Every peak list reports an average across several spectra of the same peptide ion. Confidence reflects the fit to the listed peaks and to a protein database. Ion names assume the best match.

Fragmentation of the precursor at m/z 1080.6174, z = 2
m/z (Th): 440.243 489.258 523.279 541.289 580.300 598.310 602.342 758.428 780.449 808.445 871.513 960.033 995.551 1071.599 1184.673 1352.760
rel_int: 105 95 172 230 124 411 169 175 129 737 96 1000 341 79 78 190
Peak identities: 440.243: b5, 489.258: y5, 523.279: b6-H2O, 541.289: b6, 580.300: b7-H2O, 598.310: b7, 602.342: y6, 758.428: y8, 780.449: a9, 808.445: b9, 871.513: y9, 960.033: y20 2+, 995.551: y21 2+, 1071.599: precursor-H2O 2+, 1184.673: y12, 1352.760: y14
Putative IDs: {"VAAPTTGPIPAAELLGVIEAAAK": "99%"}
PTMs: none | Calculated monoisotopic mass: 2159.2202 Da | Cleavages seen: 11 of 22 | Order not shown by the fragments: V1-A2, P4-T5, P8-I9, P10-A11, A12-L14, G16-V17, E19-K23

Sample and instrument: The analysed material came from Zea mays. Fragmentation was carried out by CID.